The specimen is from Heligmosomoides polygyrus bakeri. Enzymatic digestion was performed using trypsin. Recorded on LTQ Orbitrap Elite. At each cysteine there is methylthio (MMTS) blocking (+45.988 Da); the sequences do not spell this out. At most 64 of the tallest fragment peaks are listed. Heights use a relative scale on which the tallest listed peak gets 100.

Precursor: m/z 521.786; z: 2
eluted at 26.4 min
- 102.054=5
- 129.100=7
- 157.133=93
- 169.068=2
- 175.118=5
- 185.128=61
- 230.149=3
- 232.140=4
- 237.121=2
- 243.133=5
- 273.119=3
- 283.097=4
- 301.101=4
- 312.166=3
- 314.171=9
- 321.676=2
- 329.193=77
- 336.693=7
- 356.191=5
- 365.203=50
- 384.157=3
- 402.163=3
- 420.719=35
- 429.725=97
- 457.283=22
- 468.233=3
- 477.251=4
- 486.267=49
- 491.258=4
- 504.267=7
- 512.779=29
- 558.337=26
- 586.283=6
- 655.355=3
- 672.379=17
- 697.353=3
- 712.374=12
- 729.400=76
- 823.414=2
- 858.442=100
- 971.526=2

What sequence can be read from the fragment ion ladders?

The precursor sits at m/z 521.786 with charge 2+, so the neutral mass is 1041.557 Da.

In the y series, reading runs from the C-terminus and begins at water plus a proton (19.018):
y1 175.118: +156.100 = R
y2 232.140: +57.022 = G
y3 329.193: +97.053 = P
y4 457.283: +128.090 = K
y5 558.337: +101.054 = T
y6 672.379: +114.042 = N
y7 729.400: +57.021 = G
y8 858.442: +129.042 = E
y9 971.526: +113.084 = L/I
Subtract the last y ion from the whole peptide (MH+): 71.04 = A

b series, N-terminal residue first, counted from a proton (1.007):
b2 185.128: +184.121 = a gap that may be A + L/I (this step gives no order)
b3 314.171: +129.043 = E
b(n) 586.283: +272.112 = an unread stretch

The matching peptide is ALEGNTKPGR; 1041.557 Da is its calculated mass. Caveat: nothing in these steps tells L from I.

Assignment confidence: 0.99
Fragment annotation: {"y8": 858.44, "y8^2": 429.73, "a2": 157.13, "y3": 329.19, "y7": 729.40, "b2": 185.13, "y7^2": 365.20, "y9^2": 486.27, "y8-H2O^2": 420.72, "precursor-H2O^2": 512.78, "y5": 558.34, "y4": 457.28, "y6": 672.38, "y7-NH3": 712.37, "b3": 314.17, "y6^2": 336.69, "b6": 586.28, "y1": 175.12, "int LE": 243.13, "imm(E)": 102.05, "y2": 232.14, "b7-NH3": 697.35, "int TK": 230.15, "int EGNT": 402.16, "y6-NH3": 655.36, "y3-NH3": 312.17, "int GNT": 273.12, "y9": 971.53}